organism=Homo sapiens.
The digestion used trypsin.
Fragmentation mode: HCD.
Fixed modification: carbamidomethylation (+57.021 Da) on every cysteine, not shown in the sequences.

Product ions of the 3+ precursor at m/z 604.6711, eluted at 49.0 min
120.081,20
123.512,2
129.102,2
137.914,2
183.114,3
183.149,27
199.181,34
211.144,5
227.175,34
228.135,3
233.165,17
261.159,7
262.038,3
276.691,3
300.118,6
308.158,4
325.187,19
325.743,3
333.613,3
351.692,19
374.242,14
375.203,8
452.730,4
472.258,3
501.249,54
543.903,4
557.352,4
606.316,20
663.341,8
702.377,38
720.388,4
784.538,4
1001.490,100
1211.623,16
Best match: ILFLNPIPSDPKENSK
Probability correct: 90%
Backbone bonds with an ion: 6 of 15 | Taxon: Homo sapiens | Neutral mass: 1810.991 Da
Peaks accounted for: y_9 at 1001.490, y_9^2+ at 501.249, y_6 at 702.377, a_2 at 199.181, b_2 at 227.175, int PI-CO at 183.149, imm. F at 120.081, y_11^2+ at 606.316, y_6^2+ at 351.692, int LNP at 325.187, int LF-CO at 233.165, y_11 at 1211.623, b_3 at 374.242, y_12^2+ at 663.341, int FLN at 375.203, int LF at 261.159, int PSD at 300.118, int PI at 211.144, int FLNP at 472.258, int LN at 228.135, y_1-H2O at 129.102